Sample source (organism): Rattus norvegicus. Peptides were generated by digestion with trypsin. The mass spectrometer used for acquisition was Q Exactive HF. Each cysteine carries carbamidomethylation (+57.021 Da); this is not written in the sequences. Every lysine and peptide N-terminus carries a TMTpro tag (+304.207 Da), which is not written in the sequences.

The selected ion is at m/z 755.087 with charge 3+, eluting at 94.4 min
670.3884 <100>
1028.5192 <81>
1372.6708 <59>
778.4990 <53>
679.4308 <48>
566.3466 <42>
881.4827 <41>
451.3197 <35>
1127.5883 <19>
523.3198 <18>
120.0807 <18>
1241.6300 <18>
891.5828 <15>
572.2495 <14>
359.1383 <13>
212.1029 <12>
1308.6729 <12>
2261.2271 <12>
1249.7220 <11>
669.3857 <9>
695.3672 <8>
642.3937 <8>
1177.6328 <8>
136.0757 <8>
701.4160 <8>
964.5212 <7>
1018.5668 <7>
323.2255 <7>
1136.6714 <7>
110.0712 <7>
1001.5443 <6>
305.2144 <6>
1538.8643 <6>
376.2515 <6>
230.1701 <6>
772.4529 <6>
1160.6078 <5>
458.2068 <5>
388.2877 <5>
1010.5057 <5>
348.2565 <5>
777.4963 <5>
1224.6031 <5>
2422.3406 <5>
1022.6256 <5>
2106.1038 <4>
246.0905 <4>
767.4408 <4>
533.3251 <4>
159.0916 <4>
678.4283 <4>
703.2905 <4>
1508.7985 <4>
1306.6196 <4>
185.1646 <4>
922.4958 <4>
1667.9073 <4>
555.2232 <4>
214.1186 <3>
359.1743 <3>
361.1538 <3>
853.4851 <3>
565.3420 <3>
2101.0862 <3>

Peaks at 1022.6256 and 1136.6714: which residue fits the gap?
Here the gap is 114.0458, a match for asparagine (N) with its residue mass of 114.0429.

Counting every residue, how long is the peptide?
14 amino acid residues.

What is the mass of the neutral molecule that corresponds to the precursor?
Evaluating 3 × (m/z − 1.00728) gives 2262.239 Da.

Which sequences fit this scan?
AFFPNM(+15.99)VNMIVLDK
Reliability: 99%

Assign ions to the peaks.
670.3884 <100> b3
1028.5192 <81> b6
1372.6708 <59> b9
778.4990 <53> y4
679.4308 <48> y3
566.3466 <42> y2
881.4827 <41> b5
451.3197 <35> y1
1127.5883 <19> b7
523.3198 <18> b2
120.0807 <18> imm(F)
1241.6300 <18> b8
891.5828 <15> y5
572.2495 <14> internal-PNM(+15.99)VN
359.1383 <13> internal-PNM(+15.99)
212.1029 <12> internal-PN
1308.6729 <12> b9-CH4SO
2261.2271 <12> ?
1249.7220 <11> ?
669.3857 <9> ?
695.3672 <8> ?
642.3937 <8> a3
1177.6328 <8> b8-CH4SO
136.0757 <8> ?
701.4160 <8> ?
964.5212 <7> b6-CH4SO
1018.5668 <7> ?
323.2255 <7> ?
1136.6714 <7> y7
110.0712 <7> ?
1001.5443 <6> ?
305.2144 <6> intact tag
1538.8643 <6> ?
376.2515 <6> b1
230.1701 <6> ?
772.4529 <6> ?
1160.6078 <5> ?
458.2068 <5> internal-PNM(+15.99)V
388.2877 <5> ?
1010.5057 <5> b6-H2O
348.2565 <5> a1
777.4963 <5> ?
1224.6031 <5> b8-NH3
2422.3406 <5> ?
1022.6256 <5> y6
2106.1038 <4> ?
246.0905 <4> internal-NM
767.4408 <4> b4
533.3251 <4> ?
159.0916 <4> ?
678.4283 <4> ?
703.2905 <4> internal-PNM(+15.99)VNM
1508.7985 <4> ?
1306.6196 <4> ?
185.1646 <4> ?
922.4958 <4> ?
1667.9073 <4> ?
555.2232 <4> ?
214.1186 <3> internal-VN
359.1743 <3> internal-FPN
361.1538 <3> internal-NM(+15.99)V
853.4851 <3> a5
565.3420 <3> ?
2101.0862 <3> ?

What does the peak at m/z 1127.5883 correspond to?
The signal at m/z 1127.5883 corresponds to b7, namely the first 7 residues (AFFPNMV), charge 1+.